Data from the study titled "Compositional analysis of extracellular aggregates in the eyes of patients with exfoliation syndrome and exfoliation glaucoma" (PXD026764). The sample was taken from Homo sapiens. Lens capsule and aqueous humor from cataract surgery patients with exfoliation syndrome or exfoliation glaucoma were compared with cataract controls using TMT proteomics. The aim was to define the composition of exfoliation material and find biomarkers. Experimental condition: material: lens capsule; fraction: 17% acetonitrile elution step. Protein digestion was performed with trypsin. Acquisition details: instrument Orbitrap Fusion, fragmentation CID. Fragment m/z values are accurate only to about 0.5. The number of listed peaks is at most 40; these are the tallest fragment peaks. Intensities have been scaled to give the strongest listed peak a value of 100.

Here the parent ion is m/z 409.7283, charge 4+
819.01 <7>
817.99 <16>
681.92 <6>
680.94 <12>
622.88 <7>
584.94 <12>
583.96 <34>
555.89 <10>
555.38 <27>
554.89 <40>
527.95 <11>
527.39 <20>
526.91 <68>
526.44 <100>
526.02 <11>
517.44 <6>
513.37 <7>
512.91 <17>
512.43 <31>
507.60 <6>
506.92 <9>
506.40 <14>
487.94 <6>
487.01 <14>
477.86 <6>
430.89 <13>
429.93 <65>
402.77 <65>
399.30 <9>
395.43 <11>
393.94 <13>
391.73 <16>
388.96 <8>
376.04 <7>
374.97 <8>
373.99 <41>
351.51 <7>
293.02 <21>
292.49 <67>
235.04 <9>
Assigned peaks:
- y3, 373.99
- y4, 487.01
- y5, 583.96
- y5 2+, 292.49
- y8 2+, 477.86
- y9 2+, 506.40
- y10 2+, 554.89
- y11 3+, 402.77
- b2, 429.93
- b3, 526.91
- b5, 680.94
- b8 2+, 526.44
- b8-H2O 2+, 517.44
- b6 or y7, 817.99
- y3 iso1, 374.97
- b2 iso1, 430.89
- y4 iso1, 487.94
- y5 iso1, 584.94
- b5 iso1, 681.92
Best candidate: [+229.1629]-AEPPGHPHPLAQR
Estimated probability: 99%
Modifications: a TMT 6/10/11-plex tag on the N-terminus
Precursor error: -0.2 ppm
Intensity explained: 69%
Bonds covered: 7 of 12
Protein's organism: Homo sapiens
Measured neutral mass: 1634.884 Da
Order not shown by the fragments: A1-E2, H6-H8, A11-R13